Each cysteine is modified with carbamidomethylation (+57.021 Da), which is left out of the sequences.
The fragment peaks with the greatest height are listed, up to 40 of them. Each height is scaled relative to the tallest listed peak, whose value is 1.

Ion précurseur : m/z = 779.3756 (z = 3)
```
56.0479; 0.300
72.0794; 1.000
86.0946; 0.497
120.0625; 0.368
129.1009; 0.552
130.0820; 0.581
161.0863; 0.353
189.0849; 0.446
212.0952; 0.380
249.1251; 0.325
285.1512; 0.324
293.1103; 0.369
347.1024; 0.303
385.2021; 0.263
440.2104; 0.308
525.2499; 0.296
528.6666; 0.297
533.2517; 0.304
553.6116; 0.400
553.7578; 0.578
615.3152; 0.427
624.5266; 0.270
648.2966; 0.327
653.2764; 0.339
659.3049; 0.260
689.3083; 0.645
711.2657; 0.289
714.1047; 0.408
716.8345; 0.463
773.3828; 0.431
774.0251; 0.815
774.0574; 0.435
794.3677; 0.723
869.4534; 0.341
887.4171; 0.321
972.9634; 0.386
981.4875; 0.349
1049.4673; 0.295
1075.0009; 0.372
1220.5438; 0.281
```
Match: TSGEYLVHNGVHTFACSETVK - 60%
Precursor neutral mass: 2335.105 Da
Assignments:
```
56.0479; 0.300 [unknown]
72.0794; 1.000 [imm(V)]
86.0946; 0.497 [imm(L/I)]
120.0625; 0.368 [unknown]
129.1009; 0.552 [y(1)-H2O]
130.0820; 0.581 [unknown]
161.0863; 0.353 [unknown]
189.0849; 0.446 [b(2)]
212.0952; 0.380 [unknown]
249.1251; 0.325 [unknown]
285.1512; 0.324 [unknown]
293.1103; 0.369 [unknown]
347.1024; 0.303 [unknown]
385.2021; 0.263 [unknown]
440.2104; 0.308 [unknown]
525.2499; 0.296 [unknown]
528.6666; 0.297 [unknown]
533.2517; 0.304 [unknown]
553.6116; 0.400 [unknown]
553.7578; 0.578 [unknown]
615.3152; 0.427 [unknown]
624.5266; 0.270 [unknown]
648.2966; 0.327 [unknown]
653.2764; 0.339 [unknown]
659.3049; 0.260 [y(12)-H2O²⁺]
689.3083; 0.645 [unknown]
711.2657; 0.289 [unknown]
714.1047; 0.408 [unknown]
716.8345; 0.463 [y(13)-NH3²⁺]
773.3828; 0.431 [unknown]
774.0251; 0.815 [unknown]
774.0574; 0.435 [unknown]
794.3677; 0.723 [y(7)]
869.4534; 0.341 [unknown]
887.4171; 0.321 [b(8)]
972.9634; 0.386 [y(17)-NH3²⁺]
981.4875; 0.349 [y(17)²⁺]
1049.4673; 0.295 [unknown]
1075.0009; 0.372 [unknown]
1220.5438; 0.281 [unknown]
```

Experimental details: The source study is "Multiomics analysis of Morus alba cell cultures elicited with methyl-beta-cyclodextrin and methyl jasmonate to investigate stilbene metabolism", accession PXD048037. In terms of species, the sample is from Morus alba. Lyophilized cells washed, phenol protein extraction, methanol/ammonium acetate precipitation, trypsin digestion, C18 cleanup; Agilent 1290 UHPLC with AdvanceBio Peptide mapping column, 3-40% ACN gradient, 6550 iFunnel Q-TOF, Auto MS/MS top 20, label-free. Sample conditions: material: suspension culture cells; extract: total protein, phenol extraction, tryptic digest; treatment: control (unelicited); time: 72 h. The digestion used trypsin. Mass spectrometer 6550 iFunnel Q-TOF LC/MS, fragmentation CID.